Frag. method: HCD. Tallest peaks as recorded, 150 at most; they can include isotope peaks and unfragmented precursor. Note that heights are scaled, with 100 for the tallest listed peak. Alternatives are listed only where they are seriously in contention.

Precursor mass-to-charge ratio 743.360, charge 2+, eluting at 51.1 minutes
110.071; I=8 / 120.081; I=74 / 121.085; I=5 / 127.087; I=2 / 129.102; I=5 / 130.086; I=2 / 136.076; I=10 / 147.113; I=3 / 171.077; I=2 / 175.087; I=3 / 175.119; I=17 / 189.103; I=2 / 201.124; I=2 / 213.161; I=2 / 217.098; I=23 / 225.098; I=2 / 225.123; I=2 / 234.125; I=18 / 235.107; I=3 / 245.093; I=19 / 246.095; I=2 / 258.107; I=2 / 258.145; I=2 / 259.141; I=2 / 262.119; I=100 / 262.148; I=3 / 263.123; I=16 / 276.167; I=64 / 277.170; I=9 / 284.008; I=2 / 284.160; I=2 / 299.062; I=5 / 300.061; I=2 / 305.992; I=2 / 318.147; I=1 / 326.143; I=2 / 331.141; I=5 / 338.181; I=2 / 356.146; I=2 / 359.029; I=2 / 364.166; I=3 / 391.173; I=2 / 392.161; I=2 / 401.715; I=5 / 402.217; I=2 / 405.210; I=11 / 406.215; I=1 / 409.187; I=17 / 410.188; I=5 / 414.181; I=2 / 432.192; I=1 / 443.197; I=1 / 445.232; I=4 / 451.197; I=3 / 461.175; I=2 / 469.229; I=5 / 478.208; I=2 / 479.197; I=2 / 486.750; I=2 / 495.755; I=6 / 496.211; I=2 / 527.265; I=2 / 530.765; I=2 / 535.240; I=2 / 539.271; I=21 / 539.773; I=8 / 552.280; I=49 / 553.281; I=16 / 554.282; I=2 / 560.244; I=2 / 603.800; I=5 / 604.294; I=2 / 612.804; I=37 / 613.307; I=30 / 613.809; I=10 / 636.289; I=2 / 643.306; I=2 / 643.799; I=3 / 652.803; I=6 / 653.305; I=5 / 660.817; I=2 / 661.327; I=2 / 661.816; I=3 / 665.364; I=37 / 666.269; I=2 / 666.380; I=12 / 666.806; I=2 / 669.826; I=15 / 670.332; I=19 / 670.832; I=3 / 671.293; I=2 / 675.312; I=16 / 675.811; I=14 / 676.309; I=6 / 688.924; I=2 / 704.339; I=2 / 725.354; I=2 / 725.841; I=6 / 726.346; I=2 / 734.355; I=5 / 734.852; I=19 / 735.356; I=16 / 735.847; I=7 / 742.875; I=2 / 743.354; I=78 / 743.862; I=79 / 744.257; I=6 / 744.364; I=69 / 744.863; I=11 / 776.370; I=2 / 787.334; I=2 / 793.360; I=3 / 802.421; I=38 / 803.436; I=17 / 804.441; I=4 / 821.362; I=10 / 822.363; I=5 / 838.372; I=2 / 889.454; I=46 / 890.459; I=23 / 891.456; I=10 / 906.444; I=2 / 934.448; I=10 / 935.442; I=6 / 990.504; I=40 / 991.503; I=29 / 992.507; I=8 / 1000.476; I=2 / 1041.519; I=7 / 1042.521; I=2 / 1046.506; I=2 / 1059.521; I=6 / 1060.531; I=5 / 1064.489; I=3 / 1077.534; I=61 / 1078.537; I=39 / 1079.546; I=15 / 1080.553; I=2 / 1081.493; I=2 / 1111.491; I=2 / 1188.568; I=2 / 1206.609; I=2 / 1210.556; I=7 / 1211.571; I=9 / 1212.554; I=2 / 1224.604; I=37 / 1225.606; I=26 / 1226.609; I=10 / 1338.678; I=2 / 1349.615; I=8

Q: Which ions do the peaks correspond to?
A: b2 (262.12); F immonium (120.08); y2 (276.17); y9 (1077.53); y4 (552.28); y7 (889.45); y8 (990.50); y9 13C (1078.54); y6 (802.42); y10 2+ (612.80); y5 (665.36); y10 (1224.60); y10 2+ 13C (613.31); y8 13C (991.50); y10 13C (1225.61); y7 13C (890.46); internal-FS-H2O (217.10); y9 2+ (539.27); y11 2+ 13C (670.33); prec-NH3 2+ (734.85); b2-NH3 (245.09); a2 (234.13); y1 (175.12); b3 (409.19); b2 13C (263.12); prec-NH3 2+ 13C (735.36); y4 13C (553.28); y9 13C2 (1079.55); y11 2+ (669.83); y3 (405.21); b8 (934.45); y10 2+ 13C2 (613.81); b7 (821.36); y7 13C2 (891.46); y10 13C2 (1226.61); y2 13C (277.17); y9 2+ 13C (539.77); H immonium (110.07); y8 13C2 (992.51); b10 (1210.56); y9-H2O (1059.52); y8 2+ (495.76); y10-H2O 2+ (603.80); b3 13C (410.19); y9-H2O 13C (1060.53); prec-H2O 2+ (734.36); y6 2+ (401.72); b7 13C (822.36); F immonium 13C (121.09); y7 2+ (445.23); internal-FS (235.11); a7 (793.36); y11 2+ 13C2 (670.83); b9-NH3 (1064.49); y6 2+ 13C (402.22); b3-NH3 (392.16); b2-NH3 13C (246.10); y8-H2O 2+ (486.75); internal-SHI (338.18); a8 (906.44); y9 13C3 (1080.55); b4-NH3 (479.20); b4-H2O (478.21); y4 13C2 (554.28); y10-NH3 2+ (604.29); internal-SH (225.10); internal-HIFE (527.27); y11-H2O 2+ (660.82); y2-NH3 (259.14); y3 13C (406.22)

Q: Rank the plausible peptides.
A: FNFSTSHIFETR 0.99

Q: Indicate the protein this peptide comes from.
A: Proteasome activator complex subunit 4 (PSME4, Q14997), residues 610 to 621.

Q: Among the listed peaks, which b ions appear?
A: b2, b3, b7, b8 and b10.

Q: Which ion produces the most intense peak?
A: Ion b2 is the peak at m/z 262.119: the first 2 residues (FN), charge 1+.

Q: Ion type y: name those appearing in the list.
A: y1, y2, y3, y4, y5, y6, y7, y8, y9, y10 and y11.